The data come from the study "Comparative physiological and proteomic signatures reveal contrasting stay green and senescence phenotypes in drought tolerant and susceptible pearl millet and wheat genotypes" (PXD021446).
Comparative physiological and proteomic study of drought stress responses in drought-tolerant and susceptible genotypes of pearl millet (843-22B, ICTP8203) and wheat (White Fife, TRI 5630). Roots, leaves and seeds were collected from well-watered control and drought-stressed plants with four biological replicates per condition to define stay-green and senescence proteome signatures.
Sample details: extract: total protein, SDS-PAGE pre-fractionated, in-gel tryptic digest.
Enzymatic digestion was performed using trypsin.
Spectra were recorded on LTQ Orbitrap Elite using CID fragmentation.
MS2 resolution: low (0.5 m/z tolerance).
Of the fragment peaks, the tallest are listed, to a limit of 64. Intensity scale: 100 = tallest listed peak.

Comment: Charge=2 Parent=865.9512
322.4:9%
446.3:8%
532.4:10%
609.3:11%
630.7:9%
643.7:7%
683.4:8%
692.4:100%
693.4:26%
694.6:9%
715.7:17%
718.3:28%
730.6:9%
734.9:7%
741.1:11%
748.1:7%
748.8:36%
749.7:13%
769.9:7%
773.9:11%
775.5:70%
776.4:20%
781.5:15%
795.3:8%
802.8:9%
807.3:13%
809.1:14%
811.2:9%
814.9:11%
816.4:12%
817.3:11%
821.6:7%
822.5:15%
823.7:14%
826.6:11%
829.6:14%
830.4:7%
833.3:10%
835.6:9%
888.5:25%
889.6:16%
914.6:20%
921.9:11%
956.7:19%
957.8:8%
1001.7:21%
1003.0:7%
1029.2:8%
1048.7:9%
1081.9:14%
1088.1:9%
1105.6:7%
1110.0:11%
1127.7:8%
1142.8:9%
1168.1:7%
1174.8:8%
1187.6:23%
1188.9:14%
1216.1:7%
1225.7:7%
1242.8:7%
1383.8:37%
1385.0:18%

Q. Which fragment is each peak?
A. {"532.4": "y4", "718.3": "y6", "775.5": "y7", "888.5": "y8", "1001.7": "y9", "1187.6": "y11", "1383.8": "y13", "692.4": "y13²⁺", "748.8": "y14²⁺", "730.6": "b7", "956.7": "b9", "821.6": "y15-H2O²⁺", "776.4": "y7+i", "889.6": "y8+i", "957.8": "b9+i", "1385.0": "y13+i"}

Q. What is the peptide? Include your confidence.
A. AYLPVGELLGGEEIDR
ID confidence: very strong, 99%